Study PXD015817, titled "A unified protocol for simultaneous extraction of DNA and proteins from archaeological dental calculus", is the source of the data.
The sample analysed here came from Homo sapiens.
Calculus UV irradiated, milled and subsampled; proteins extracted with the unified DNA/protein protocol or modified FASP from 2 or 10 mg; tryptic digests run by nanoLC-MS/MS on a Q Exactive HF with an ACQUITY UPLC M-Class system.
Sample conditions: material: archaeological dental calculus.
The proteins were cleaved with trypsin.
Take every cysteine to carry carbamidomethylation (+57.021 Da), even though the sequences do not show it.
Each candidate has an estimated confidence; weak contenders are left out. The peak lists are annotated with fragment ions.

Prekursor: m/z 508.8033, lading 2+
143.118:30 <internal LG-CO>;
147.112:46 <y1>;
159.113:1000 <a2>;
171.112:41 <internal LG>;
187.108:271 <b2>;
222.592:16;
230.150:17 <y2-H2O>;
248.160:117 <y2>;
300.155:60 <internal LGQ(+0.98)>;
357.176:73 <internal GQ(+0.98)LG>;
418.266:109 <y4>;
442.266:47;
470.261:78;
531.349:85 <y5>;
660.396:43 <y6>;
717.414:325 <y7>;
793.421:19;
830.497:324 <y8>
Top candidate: SVLGQ(+0.98)LGITK
Certainty: 99%
Other possibilities: n/a
Mods: deamidation on Q5; Formula: C45H81N11O15; Calculated mass: 1015.5914 Da; Precursor mass error: +0.7 ppm; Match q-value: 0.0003; Protein match: Alpha-1-antitrypsin (SERPINA1, P01009); Residues: 325-334; Taxon: Homo sapiens; Order taken from the database: S1-V2, G7-I8